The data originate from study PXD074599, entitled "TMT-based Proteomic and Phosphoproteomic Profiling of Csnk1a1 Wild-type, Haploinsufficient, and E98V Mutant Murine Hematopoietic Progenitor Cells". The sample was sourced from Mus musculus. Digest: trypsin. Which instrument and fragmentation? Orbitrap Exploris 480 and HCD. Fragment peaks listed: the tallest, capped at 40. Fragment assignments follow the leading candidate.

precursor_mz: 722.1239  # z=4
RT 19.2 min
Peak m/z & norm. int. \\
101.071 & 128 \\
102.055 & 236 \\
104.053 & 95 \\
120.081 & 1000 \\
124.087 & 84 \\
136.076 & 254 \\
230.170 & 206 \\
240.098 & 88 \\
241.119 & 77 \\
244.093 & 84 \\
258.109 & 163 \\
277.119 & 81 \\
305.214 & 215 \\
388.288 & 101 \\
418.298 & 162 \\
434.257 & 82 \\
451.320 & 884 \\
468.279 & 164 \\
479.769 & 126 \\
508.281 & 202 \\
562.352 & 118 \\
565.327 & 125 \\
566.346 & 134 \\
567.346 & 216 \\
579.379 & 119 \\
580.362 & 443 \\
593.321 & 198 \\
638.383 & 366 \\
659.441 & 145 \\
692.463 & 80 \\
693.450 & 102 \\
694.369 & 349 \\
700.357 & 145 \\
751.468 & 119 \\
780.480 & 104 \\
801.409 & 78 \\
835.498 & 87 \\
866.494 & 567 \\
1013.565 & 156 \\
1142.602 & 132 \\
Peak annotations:
y(1) +K(+304.21) 451.320
y(2) +E 580.362
y(3) +L 693.450
y(4) +S 780.480
y(5) 2+ +S 434.257
b(1) +(+304.21)-Y 468.279
b(2) +V 567.346
b(3) +A 638.383
b(4) +L 751.468
b(5) +D 866.494
b(6) +F 1013.565
b(7) +E 1142.602
y(2)-H2O 562.352
internal-EQ-H2O 240.098
internal-EQ 258.109
internal-FE 277.119
imm(Q) 101.071
imm(E) 102.055
imm(M) 104.053
imm(F) 120.081
imm(Y) 136.076
tag ion 305.214
Sequences that fit:
1) (+304.21)-YVALDFEQEMATAASSSSLEK(+304.21) (prob. 99%)
Mods: a TMTpro tag on the N-terminus and a TMTpro tag on K21 | Calculated mass: 2884.4661 Da | Precursor error: +0.1 ppm | Bonds covered: 12 of 20 | Peptide ends: one end was not made by the enzyme